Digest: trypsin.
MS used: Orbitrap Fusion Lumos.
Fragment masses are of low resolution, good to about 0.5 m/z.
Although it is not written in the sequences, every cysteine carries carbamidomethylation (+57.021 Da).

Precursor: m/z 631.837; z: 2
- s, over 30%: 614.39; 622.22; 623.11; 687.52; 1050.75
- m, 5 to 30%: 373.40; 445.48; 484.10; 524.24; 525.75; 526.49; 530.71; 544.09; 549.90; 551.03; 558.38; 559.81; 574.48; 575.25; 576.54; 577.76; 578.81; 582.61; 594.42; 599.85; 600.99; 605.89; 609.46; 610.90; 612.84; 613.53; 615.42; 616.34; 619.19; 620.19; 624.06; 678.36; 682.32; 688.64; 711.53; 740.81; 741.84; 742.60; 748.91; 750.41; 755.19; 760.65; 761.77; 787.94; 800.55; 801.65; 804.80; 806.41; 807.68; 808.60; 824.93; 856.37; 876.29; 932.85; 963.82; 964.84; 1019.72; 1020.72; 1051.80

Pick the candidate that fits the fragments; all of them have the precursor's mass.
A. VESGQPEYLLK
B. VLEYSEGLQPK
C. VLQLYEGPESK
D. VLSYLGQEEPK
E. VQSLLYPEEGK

Best fit: D

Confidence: 0.99
Assigned peaks: 623.11 -> parent-H2O²⁺, 1050.75 -> y9, 687.52 -> y6, 1051.80 -> y9 M+1, 800.55 -> y7, 576.54 -> b5, 582.61 -> y10²⁺, 373.40 -> y3, 1019.72 -> b9, 445.48 -> b4-H2O, 801.65 -> y7 M+1, 688.64 -> y6 M+1, 1020.72 -> b9 M+1